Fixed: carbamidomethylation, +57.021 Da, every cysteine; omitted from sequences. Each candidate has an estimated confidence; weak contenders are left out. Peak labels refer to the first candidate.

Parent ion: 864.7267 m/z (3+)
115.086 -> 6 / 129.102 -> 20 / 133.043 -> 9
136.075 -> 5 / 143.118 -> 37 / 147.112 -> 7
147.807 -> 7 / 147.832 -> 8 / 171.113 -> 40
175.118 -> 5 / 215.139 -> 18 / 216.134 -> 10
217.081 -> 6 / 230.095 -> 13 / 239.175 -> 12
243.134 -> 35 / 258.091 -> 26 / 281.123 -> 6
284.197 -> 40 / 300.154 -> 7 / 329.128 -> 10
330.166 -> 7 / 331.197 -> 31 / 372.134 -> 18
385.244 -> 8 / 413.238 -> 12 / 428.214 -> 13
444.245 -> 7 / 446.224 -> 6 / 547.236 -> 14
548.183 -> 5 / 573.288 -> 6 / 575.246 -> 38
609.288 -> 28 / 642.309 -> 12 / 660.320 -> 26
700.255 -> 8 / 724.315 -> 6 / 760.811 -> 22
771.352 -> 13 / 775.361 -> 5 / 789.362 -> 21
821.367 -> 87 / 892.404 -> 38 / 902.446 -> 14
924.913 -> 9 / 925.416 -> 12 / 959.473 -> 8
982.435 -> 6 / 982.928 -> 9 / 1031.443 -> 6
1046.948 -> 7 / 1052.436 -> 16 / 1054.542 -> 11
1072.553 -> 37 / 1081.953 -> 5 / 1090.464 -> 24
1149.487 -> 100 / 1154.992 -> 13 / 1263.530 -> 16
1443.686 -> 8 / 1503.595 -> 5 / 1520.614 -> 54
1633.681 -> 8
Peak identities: 1149.49 is y10, 821.37 is y7, 1520.61 is y13, 171.11 is b2, 284.20 is b3, 575.25 is y10²⁺, 892.40 is y8, 143.12 is a2, 1072.55 is b10, 243.13 is internal-LE, 331.20 is y3, 609.29 is y5, 258.09 is internal-PC, 1090.46 is y19²⁺, 760.81 is y13²⁺, 129.10 is y1-H2O, 372.13 is internal-PCN, 215.14 is internal-LE-CO, 1263.53 is y11, 1052.44 is y9, 428.21 is y4-H2O, 230.10 is internal-PC-CO, 1154.99 is y20²⁺, 925.42 is y16²⁺+i, 413.24 is b4, 1054.54 is b10-H2O, 329.13 is internal-PCA, 216.13 is y2-H2O, 133.04 is Imm-C(cam), 924.91 is y16²⁺, 959.47 is b9, 1443.69 is b13, 1633.68 is y14, 385.24 is a4, 700.26 is internal-PCNPCA, 147.11 is y1, 444.25 is internal-DSKL, 330.17 is internal-LES, 1046.95 is y18²⁺, 982.44 is y17²⁺, 446.22 is y4, 724.32 is y6, 217.08 is internal-ES, 136.08 is Imm-Y, 1081.95 is y19-NH3²⁺, 1503.60 is y13-NH3
Candidates:
#1 GLLESEDSKLPCNPCAPDYS(+27.99)PSK | 90%
Modified residues: formylation on S20 | Formula: C109H170N28O41S2 | Error: +2.4 ppm | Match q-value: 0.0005 | Source protein: Keratin, type I cuticular Ha5 (KRT35, Q92764) | Location: 399-421 | Organism: Homo sapiens

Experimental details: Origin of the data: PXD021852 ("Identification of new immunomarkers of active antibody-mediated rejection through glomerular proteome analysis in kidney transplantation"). The sample was prepared from Homo sapiens. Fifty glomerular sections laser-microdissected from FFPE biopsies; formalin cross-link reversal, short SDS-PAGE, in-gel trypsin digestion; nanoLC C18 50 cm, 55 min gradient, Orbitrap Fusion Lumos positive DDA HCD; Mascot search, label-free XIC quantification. Experimental condition: material: laser-microdissected glomeruli from FFPE kidney allograft biopsy. Digested with trypsin. The peptides were measured on Orbitrap Fusion Lumos.